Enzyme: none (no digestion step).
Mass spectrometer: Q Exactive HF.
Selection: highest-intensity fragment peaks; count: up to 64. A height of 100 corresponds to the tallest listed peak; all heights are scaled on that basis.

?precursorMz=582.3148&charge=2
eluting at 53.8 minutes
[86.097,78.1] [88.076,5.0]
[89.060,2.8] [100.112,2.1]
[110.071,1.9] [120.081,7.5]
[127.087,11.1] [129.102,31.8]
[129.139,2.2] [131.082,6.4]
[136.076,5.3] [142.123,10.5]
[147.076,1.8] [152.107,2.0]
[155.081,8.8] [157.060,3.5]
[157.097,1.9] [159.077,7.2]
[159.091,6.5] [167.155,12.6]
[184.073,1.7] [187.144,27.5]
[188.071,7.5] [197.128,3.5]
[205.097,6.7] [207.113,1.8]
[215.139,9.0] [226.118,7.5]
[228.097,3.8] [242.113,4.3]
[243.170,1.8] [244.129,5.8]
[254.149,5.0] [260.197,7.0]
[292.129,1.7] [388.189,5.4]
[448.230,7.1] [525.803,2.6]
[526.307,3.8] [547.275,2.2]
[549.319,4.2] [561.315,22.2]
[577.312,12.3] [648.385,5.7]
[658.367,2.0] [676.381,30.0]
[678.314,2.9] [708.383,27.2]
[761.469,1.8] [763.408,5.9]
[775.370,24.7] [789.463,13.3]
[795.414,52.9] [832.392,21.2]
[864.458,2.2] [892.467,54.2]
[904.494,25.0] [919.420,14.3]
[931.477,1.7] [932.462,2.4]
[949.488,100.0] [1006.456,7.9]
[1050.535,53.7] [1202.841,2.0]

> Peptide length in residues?
10 residues long.

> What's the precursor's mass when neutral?
Multiplying (m/z − 1.00728) by 2 gives a neutral mass of 1162.615 Da.

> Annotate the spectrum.
205.097 (y1); 292.129 (y2); 448.230 (y3); 561.315 (y4); 708.383 (y5); 795.414 (y6); 892.467 (y7); 949.488 (y8); 1050.535 (y9); 215.139 (b2); 931.477 (y8-H2O); 932.462 (y8-NH3); 197.128 (b2-H2O); 254.149 (b3-H2O); 187.144 (a2); 127.087 (internal GP-CO); 131.082 (internal TG-CO); 155.081 (internal GP); 159.077 (internal TG); 242.113 (internal GPS); 86.097 (imm(L/I)); 120.081 (imm(F)); 159.091 (imm(W))

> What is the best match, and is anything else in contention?
ITGPSFIRSW
How sure: 0.99

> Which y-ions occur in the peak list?
y1, y2, y3, y4, y5, y6, y7, y8 and y9.

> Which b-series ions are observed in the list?
b2.

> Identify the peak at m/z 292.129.
The ion y2 accounts for m/z 292.129: the last 2 residues (SW), charge 1+.

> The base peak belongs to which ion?
m/z 949.488: y8, the last 8 residues (GPSFIRSW), charge 1+.